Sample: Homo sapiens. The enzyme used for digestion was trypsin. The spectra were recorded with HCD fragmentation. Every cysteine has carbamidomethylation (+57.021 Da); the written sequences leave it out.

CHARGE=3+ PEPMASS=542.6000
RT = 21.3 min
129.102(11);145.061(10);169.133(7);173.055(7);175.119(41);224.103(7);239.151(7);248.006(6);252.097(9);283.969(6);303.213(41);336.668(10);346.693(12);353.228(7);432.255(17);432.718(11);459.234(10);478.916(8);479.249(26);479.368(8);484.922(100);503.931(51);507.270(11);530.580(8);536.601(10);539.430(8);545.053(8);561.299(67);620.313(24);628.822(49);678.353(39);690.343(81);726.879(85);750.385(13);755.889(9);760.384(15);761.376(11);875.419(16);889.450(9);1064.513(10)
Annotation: 145.06 -> a2, 173.06 -> b2, 175.12 -> y1, 252.10 -> b3-H2O, 303.21 -> y2, 336.67 -> y5-H2O++, 353.23 -> int(PVR), 432.26 -> y3, 432.72 -> b8++, 459.23 -> b9-H2O++, 484.92 -> y12+++, 503.93 -> y13+++, 507.27 -> b5-H2O, 536.60 -> precursor-NH3+++, 561.30 -> y4, 628.82 -> y10++, 678.35 -> y11++, 690.34 -> y5, 726.88 -> y12++, 750.39 -> b7, 761.38 -> y6, 875.42 -> y7, 1064.51 -> b10
Assignment: DGPVRPQNAEEEKR with an M+1 precursor
Match probability: 0.90
Source protein: Zinc transporter SLC39A7 (SLC39A7, Q92504); Position in protein: 298-311; Neutral mass: 1624.778 Da (M+1 peak); Order taken from the database: R5-Q7